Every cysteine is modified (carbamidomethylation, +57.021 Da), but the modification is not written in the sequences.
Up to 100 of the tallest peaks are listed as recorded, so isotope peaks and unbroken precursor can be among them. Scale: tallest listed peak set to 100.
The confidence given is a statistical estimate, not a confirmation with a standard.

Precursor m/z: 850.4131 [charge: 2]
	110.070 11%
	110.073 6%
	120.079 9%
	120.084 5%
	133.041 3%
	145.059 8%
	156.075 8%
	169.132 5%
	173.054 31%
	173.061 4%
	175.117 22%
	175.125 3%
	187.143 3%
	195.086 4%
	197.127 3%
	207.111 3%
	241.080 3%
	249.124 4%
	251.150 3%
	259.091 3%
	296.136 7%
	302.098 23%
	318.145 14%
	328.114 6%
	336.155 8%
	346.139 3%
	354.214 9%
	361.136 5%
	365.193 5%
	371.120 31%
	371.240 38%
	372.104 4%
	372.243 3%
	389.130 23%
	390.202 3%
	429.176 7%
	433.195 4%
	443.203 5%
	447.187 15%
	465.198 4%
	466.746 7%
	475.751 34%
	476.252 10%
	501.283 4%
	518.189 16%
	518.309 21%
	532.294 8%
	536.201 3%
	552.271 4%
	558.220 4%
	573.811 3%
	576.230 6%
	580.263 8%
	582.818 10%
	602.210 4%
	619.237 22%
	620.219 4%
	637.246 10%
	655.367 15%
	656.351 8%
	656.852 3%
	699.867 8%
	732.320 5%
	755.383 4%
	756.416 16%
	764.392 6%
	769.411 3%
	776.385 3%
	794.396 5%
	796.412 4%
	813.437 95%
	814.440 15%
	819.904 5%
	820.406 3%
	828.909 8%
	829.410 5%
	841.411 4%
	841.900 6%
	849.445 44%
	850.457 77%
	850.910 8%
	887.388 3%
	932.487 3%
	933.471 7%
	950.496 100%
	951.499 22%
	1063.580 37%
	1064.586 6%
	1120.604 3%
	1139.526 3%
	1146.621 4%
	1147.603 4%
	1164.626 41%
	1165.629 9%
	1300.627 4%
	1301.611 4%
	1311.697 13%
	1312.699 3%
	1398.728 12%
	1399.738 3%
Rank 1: (+43.01)-EESFTIHGTHFPVR
Certainty: 0.99
Other candidates: none found
Precursor error: +0.1 ppm; Matched intensity: 75%; Source protein: Laminin subunit alpha-2 (LAMA2, P24043); Protein positions: 657-670; Protein's organism: Homo sapiens; Observed mass: 1698.812 Da
Assignments: 175.117 y1, 371.240 y3, 518.309 y4, 655.367 y5, 756.416 y6, 813.437 y7, 950.496 y8, 475.751 y8^2, 1063.580 y9, 532.294 y9^2, 1164.626 y10, 582.818 y10^2, 1311.697 y11, 656.351 y11^2, 1398.728 y12, 699.867 y12^2, 764.392 y13^2, 173.054 b1, 302.098 b2, 389.130 b3, 536.201 b4, 637.246 b5, 887.388 b7, 354.214 y3-NH3, 501.283 y4-NH3, 796.412 y7-NH3, 932.487 y8-H2O, 933.471 y8-NH3, 466.746 y8-H2O^2, 1146.621 y10-H2O, 1147.603 y10-NH3, 573.811 y10-H2O^2, 755.383 y13-H2O^2, 371.120 b3-H2O, 518.189 b4-H2O, 619.237 b5-H2O, 732.320 b6-H2O, 145.059 a1, 361.136 a3, 841.411 p-H2O^2, 841.900 p-NH3^2, 169.132 int PV-CO, 195.086 int HG, 197.127 int PV, 249.124 int FT, 251.150 int IH, 296.136 int HGT, 318.145 int SFT-H2O, 336.155 int SFT, 433.195 int HGTH, 443.203 int GTHF, 465.198 int ESFT, 110.070 imm H, 120.079 imm F, 372.243 y3+i, 476.252 y8^2+i, 656.852 y11^2+i, 814.440 y7+i, 951.499 y8+i, 1064.586 y9+i, 1165.629 y10+i, 1312.699 y11+i, 1399.738 y12+i

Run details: The specimen is from Homo sapiens. Conditions of this sample: clinical group: histologically normal; time: fetal; material: placenta; extract: basic reversed-phase peptide fractionation; method: basic reversed-phase fractionation, LTQ Orbitrap Elite; fraction: 10. Peptides were generated by digestion with trypsin. Peptides were fragmented with HCD.